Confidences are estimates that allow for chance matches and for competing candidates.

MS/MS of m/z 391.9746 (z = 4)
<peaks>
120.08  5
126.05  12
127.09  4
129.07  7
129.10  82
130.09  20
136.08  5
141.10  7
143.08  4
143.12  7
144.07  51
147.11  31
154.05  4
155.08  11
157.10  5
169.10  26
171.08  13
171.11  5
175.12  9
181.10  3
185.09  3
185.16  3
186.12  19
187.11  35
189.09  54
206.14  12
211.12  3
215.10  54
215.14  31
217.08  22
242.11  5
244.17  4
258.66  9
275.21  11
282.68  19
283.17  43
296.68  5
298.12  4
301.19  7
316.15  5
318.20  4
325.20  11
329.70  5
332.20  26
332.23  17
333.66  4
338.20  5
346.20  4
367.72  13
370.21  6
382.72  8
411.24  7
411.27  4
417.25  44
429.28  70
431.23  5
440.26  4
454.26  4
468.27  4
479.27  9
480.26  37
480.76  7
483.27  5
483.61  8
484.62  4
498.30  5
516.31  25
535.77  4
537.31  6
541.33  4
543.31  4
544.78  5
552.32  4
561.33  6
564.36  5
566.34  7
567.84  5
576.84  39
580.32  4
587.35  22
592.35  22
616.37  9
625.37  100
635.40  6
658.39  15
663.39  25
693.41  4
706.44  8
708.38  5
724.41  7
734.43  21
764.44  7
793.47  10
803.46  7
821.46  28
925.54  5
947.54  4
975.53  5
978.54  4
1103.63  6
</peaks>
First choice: VDTPARPGLAASPGKK
Estimated confidence: confident
Precursor mass error: -2.5 ppm
Bonds covered: 12 of 15
Protein's organism: Marchantia polymorpha
Observed mass: 1563.869 Da
Annotation:
127.09	PG-CO internal
129.10	y(1)-H2O
130.09	y(1)-NH3
141.10	PA-CO internal
143.08	AA internal
143.12	GL-CO internal
147.11	y(1)
155.08	PG internal
157.10	SP-CO internal
169.10	PA internal
171.11	GL internal
185.09	SP internal
186.12	GK internal
187.11	a(2)
189.09	DT-CO internal
215.10	b(2)
215.14	y(4) 2+
217.08	DT internal
242.11	SPG internal
258.66	y(5) 2+
275.21	y(2)
283.17	PGK internal
316.15	b(3)
325.20	PAR internal
329.70	y(7) 2+
332.23	y(3)
370.21	SPGK internal
411.27	y(4)-H2O
417.25	y(13) 3+
429.28	y(4)
479.27	PARPG internal
480.76	b(10)-H2O 2+
498.30	y(5)-H2O
516.31	y(5)
541.33	y(11) 2+
567.84	y(12)-H2O 2+
576.84	y(12) 2+
587.35	y(6)
592.35	PARPGL internal
616.37	y(13)-H2O 2+
625.37	y(13) 2+
658.39	y(7)
724.41	y(15)-H2O 2+
925.54	y(10)
978.54	b(10)

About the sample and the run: Source organism: Marchantia polymorpha. Proteins were subjected to digestion with trypsin. The fragmentation method was HCD, and the measurements were made on Orbitrap Exploris 480.